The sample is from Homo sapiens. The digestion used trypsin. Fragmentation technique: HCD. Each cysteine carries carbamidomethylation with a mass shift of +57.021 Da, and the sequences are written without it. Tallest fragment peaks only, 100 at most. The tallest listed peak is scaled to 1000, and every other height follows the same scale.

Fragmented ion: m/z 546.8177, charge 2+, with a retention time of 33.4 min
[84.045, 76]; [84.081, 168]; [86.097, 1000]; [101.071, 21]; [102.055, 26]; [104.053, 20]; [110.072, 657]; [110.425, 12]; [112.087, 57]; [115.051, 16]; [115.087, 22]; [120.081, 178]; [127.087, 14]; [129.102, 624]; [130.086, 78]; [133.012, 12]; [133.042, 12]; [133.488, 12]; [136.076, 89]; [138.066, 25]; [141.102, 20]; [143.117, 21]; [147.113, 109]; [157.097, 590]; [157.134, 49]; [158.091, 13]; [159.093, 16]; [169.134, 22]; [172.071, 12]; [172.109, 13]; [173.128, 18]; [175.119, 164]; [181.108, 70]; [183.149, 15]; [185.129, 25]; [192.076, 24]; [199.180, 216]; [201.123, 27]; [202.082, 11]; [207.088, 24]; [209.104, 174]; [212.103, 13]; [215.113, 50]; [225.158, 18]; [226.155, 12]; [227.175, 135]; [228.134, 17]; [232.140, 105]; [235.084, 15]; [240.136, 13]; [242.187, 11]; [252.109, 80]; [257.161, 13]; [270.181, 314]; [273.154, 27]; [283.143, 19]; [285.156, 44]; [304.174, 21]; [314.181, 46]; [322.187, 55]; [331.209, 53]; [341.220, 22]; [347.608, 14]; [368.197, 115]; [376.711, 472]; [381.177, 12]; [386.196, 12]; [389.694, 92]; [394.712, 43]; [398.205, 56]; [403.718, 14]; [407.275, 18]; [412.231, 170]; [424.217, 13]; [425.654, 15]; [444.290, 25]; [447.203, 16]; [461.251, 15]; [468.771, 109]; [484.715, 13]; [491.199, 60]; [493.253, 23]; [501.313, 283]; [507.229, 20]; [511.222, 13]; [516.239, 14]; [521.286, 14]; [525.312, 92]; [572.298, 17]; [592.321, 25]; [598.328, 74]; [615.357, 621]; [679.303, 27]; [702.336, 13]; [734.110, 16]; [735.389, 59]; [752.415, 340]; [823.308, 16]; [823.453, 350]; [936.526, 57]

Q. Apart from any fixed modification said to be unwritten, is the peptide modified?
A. Yes - carbamylation on the N-terminus.

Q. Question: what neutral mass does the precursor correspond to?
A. A neutral mass of 1091.621 Da follows from (m/z − 1.00728) × 2.

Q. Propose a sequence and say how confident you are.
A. (+43.01)-ILAHNGLVGR
Reliability: 0.99

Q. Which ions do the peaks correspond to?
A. 175.119 is y1 +R, 232.140 is y2 +G, 331.209 is y3 +V, 444.290 is y4 +L, 501.313 is y5 +G, 615.357 is y6 +N, 752.415 is y7 +H, 376.711 is y7++, 823.453 is y8 +A, 412.231 is y8++, 468.771 is y9++ +L, 157.097 is b1 +(+43.01)-I, 270.181 is b2 +L, 341.220 is b3 +A, 592.321 is b5 +HN, 158.091 is y1-NH3, 215.113 is y2-NH3, 314.181 is y3-NH3, 598.328 is y6-NH3, 735.389 is y7-NH3, 368.197 is y7-NH3++, 403.718 is y8-NH3++, 129.102 is a1, 242.187 is a2, 157.134 is internal-LA-CO, 172.071 is internal-NG, 181.108 is internal-AH-CO, 185.129 is internal-LA, 209.104 is internal-AH, 252.109 is internal-HN, 285.156 is internal-NGL, 322.187 is internal-LAH, 86.097 is immonium L/I, 110.072 is immonium H, 112.087 is immonium R-NH3

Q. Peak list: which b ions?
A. b1, b2, b3 and b5.

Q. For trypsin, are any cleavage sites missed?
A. Missed cleavages: none.

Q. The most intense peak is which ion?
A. Ion: immonium L/I. m/z: 86.097. Corresponds to the immonium ion of leucine or isoleucine.

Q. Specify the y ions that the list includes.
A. y1, y2, y3, y4, y5, y6, y7, y8 and y9.